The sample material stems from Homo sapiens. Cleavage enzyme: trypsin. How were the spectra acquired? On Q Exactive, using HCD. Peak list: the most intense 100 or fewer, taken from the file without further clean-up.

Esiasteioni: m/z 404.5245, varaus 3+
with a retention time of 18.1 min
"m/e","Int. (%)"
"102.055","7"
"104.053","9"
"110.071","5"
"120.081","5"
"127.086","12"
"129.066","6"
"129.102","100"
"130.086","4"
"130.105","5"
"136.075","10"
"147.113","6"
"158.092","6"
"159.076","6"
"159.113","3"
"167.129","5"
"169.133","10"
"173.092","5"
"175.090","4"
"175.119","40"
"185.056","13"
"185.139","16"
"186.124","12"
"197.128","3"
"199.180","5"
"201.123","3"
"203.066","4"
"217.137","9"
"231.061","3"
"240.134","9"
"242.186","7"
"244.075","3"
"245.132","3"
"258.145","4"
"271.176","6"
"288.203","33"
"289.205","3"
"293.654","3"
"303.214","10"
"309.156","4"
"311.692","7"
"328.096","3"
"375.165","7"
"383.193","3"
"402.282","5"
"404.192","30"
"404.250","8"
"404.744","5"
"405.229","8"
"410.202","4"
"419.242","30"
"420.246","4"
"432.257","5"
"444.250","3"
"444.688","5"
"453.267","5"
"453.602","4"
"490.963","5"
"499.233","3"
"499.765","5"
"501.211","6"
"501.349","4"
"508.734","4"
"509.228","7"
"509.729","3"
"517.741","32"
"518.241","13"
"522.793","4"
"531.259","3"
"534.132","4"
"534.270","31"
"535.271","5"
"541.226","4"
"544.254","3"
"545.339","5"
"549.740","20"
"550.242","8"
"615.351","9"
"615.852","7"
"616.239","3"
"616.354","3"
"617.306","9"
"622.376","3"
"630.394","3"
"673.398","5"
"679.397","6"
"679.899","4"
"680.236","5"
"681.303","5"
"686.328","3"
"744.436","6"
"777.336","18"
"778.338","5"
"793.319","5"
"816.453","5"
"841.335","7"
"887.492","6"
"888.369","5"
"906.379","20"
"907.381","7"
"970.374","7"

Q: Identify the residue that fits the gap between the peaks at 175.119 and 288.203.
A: The residue mass of leucine or isoleucine (L/I) is 113.084, which matches the gap of 113.084.

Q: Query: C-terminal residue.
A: Arginine (R)

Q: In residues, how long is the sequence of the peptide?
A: The peptide has 9 residues.

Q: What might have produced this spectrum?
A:
1. LKEC[Carbamidomethyl]M[Oxidation]DMLR: 99%

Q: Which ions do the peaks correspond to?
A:
y1: 175.119
y2: 288.203
y3: 419.242
y4: 534.270
y5: 681.303
y6: 841.335
y7: 970.374
y8²⁺: 549.740
b2: 242.186
b4: 531.259
b6: 793.319
y1-NH3: 158.092
y2-NH3: 271.176
y5-CH4SO: 617.306
y6-CH4SO: 777.336
y7-CH4SO: 906.379
y8-CH4SO²⁺: 517.741
y8-NH3²⁺: 541.226
precursor-CH4SO³⁺: 383.193
Imm-E: 102.055
Imm-M: 104.053
y2 M+1: 289.205
y3 M+1: 420.246
y8-CH4SO²⁺ M+1: 518.241
y4 M+1: 535.271
y8²⁺ M+1: 550.242
y6-CH4SO M+1: 778.338
y7-CH4SO M+1: 907.381

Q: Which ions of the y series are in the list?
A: y1, y2, y3, y4, y5, y6, y7 and y8.